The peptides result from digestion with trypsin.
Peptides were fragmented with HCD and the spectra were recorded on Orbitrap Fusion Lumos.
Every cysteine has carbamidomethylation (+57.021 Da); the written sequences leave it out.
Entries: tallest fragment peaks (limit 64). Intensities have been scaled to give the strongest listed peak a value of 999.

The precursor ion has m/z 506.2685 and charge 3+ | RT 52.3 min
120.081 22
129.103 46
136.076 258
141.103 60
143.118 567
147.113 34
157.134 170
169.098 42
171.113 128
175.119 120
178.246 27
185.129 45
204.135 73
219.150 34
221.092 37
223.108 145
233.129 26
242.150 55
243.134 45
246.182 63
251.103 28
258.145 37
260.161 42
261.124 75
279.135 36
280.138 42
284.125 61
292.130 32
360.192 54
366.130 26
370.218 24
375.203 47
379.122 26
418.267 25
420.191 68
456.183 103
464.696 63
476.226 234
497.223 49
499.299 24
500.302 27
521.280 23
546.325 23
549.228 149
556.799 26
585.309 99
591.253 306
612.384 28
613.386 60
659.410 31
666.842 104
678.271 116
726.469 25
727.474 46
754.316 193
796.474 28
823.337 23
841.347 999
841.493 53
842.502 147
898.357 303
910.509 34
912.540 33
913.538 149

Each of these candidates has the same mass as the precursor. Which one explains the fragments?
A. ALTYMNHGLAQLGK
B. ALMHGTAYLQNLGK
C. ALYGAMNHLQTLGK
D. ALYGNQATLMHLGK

Option C: ALYGAMNHLQTLGK.

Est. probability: 99%
Labelled peaks: 129.103 (y(1)-H2O); 136.076 (immonium Y); 147.113 (y(1)); 157.134 (a(2)); 185.129 (b(2)); 204.135 (y(2)); 418.267 (y(4)); 521.280 (y(9)++); 546.325 (y(5)); 556.799 (y(10)++); 585.309 (y(11)++); 659.410 (y(6)); 666.842 (y(12)++); 796.474 (y(7)); 910.509 (y(8))